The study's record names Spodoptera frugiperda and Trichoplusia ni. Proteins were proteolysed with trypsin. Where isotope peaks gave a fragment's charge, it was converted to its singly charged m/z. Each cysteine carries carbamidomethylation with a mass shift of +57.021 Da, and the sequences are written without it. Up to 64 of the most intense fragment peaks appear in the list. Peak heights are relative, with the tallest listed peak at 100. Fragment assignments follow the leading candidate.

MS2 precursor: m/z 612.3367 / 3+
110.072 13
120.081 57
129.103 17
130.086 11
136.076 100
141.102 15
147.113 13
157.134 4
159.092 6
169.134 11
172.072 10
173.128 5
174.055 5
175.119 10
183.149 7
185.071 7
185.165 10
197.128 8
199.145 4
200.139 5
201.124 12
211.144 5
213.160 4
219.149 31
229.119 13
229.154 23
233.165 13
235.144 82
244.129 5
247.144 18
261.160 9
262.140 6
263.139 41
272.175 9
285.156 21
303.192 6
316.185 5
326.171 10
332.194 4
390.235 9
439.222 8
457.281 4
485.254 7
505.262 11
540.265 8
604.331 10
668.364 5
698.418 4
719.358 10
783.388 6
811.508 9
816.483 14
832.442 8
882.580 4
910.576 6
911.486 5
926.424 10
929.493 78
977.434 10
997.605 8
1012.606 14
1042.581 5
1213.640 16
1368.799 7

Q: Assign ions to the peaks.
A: 147.113 y1; 262.140 y2; 390.235 y3; 505.262 y4; 604.331 y5; 719.358 y6; 832.442 y7; 929.493 y8; 1042.581 y9; 1213.640 y11; 263.139 b2; 129.103 y1-18; 130.086 y1-17; 244.129 y2-18; 911.486 y8-18; 235.144 a2; 172.072 int GN; 183.149 int LP-28; 199.145 int VV; 201.124 int LD-28; 211.144 int LP; 219.149 int VF-28; 229.119 int LD; 233.165 int FL-28; 247.144 int VF; 261.160 int FL; 285.156 int LGN; 326.171 int PLD; 540.265 int PLDVD; 668.364 int PLDVDK; 120.081 immonium F; 136.076 immonium Y

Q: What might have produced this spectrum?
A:
  YVVFLGNLPLDVDKDK (confidence 0.99)

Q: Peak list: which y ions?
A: y1, y2, y3, y4, y5, y6, y7, y8, y9 and y11.

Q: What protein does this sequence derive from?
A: SFRICE_010549 (SFRICE_010549, A0A2H1W6N9, Spodoptera frugiperda), residues 210 to 225 (other genes whose proteins hold it: 2).

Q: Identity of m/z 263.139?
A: Peak m/z 263.139 -> b2: the first 2 residues (YV), charge 1+.